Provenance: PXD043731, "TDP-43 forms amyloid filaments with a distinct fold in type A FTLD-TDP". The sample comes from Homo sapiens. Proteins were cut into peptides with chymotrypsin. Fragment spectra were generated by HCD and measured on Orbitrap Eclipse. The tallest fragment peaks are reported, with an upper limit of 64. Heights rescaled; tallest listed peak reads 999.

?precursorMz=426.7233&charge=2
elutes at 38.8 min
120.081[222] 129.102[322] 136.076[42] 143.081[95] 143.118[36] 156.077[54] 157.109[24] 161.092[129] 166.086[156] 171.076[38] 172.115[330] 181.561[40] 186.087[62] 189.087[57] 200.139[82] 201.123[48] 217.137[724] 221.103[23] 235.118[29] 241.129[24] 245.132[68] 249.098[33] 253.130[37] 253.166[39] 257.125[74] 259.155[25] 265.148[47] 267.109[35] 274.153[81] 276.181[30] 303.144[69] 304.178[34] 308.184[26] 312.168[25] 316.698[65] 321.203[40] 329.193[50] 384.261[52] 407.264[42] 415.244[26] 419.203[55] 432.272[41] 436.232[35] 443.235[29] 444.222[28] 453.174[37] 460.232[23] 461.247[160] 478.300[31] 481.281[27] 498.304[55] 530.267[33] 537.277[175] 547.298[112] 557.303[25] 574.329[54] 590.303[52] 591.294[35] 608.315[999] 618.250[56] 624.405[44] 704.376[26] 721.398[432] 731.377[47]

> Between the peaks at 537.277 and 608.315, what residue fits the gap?
Gap 71.038: alanine (A), residue mass 71.037.

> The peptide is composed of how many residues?
7 residues.

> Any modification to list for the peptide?
No, none.

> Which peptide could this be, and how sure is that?
MLATRNF
Assignment confidence: 0.99

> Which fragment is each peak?
120.08 [immonium F], 166.09 [y1], 217.14 [a2], 245.13 [b2], 329.19 [int. ATR], 419.20 [y3-NH3], 436.23 [y3], 443.24 [int. ATRN], 537.28 [y4], 590.30 [y5-H2O], 608.32 [y5], 704.38 [y6-NH3], 721.40 [y6]

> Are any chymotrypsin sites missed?
The chain stayed uncut after L2, which makes 1.